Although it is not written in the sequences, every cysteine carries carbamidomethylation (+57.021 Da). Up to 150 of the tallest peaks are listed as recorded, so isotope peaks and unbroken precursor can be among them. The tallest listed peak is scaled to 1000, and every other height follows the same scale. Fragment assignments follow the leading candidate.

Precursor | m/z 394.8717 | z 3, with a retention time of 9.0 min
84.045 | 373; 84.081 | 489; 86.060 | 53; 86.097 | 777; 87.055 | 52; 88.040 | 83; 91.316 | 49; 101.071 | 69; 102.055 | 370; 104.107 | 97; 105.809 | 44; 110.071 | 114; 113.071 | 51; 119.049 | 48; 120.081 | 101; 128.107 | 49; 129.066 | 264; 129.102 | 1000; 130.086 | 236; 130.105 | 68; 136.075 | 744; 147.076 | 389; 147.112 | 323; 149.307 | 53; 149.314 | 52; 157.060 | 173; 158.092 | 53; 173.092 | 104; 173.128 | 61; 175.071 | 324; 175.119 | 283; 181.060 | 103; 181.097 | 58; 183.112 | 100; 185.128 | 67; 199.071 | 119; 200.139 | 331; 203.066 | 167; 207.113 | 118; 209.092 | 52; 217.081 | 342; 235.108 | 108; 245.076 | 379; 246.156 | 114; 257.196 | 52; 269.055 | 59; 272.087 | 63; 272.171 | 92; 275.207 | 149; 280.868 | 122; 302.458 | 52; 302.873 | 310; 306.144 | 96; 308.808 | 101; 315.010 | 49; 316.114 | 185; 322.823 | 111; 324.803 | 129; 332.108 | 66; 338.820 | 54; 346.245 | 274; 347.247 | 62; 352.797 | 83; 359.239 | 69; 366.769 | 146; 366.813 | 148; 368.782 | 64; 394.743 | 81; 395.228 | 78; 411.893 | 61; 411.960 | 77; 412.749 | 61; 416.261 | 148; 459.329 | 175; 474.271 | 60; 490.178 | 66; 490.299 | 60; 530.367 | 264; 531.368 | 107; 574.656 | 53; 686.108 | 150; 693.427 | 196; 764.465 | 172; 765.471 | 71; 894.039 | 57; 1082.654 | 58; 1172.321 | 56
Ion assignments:
E-H2O immonium: 84.045
K-NH3 immonium: 84.081
L/I immonium: 86.097
D immonium: 88.040
E immonium: 102.055
y1-H2O: 129.102
y1-NH3: 130.086
y1-H2O iso1: 130.105
Y immonium: 136.075
a2: 147.076
y1: 147.112
b2-H2O: 157.060
b2: 175.071
y2-H2O: 257.196
b3-H2O: 272.087
y2: 275.207
AYA internal: 306.144
DEA internal: 316.114
SDE internal: 332.108
y3: 346.245
y3 iso1: 347.247
y4: 459.329
b5: 490.178
y5: 530.367
y5 iso1: 531.368
y6: 693.427
y7: 764.465
y7 iso1: 765.471
Proposed peptide: SSDEAYAIAKK
Reliability: very strong
Alternative assignments: nothing close
PTMs: none
Elemental formula: C51H83N13O19
Precursor error: +0.4 ppm
Intensity explained: 54%
Cleavages seen: 8 of 10
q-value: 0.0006
Protein: Succinate--CoA ligase [ADP-forming] subunit beta, mitochondrial (Sucla2, Q9Z2I9)
Protein positions: 79-89
Species: Mus musculus
Observed mass: 1181.593 Da

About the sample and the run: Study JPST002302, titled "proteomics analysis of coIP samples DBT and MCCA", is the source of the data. Sample source (organism): Mus musculus. Sample details: treatment: IgG control pull-down. Protease used: trypsin. MS instrument: Q Exactive | fragmentation: HCD.